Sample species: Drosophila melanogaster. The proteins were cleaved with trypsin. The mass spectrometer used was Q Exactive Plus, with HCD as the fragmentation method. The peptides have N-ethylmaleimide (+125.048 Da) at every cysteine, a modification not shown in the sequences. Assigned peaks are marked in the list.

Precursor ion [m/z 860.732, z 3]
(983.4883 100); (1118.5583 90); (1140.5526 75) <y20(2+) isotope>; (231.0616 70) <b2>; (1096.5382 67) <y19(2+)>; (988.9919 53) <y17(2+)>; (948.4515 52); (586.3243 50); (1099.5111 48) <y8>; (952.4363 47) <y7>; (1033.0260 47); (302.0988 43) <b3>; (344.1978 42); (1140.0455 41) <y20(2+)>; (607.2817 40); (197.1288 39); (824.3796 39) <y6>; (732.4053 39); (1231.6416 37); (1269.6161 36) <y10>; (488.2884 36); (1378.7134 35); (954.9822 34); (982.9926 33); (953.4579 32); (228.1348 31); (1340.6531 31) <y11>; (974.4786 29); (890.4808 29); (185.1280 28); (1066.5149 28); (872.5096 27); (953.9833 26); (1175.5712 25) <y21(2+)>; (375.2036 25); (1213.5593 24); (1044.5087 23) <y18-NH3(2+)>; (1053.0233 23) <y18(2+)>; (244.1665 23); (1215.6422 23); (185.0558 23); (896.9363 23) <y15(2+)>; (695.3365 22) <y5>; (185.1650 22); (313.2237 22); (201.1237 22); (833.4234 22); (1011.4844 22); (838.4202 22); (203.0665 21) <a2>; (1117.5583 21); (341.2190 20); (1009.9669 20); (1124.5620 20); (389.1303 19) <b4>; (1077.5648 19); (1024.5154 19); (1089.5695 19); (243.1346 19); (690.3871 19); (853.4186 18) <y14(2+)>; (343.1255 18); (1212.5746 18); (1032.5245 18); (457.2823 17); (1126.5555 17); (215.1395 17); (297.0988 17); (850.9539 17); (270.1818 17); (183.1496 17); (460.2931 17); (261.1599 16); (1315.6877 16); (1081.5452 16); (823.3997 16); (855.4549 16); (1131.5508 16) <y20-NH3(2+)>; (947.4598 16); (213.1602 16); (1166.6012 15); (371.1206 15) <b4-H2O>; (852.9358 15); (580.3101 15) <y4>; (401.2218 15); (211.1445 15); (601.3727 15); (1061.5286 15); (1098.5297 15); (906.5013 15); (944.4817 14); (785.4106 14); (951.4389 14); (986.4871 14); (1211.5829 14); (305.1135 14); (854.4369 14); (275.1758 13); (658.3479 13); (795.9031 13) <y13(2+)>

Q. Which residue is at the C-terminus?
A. R, that is, arginine.

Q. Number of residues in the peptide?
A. Length: 23 residues.

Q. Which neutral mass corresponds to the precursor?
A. A neutral mass of 2579.174 Da follows from (m/z − 1.00728) × 3.

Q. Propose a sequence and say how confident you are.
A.
  DDASSQALSDHLAGLFQEDQ[Deamidated]LYR (95%)

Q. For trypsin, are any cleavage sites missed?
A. The peptide contains none.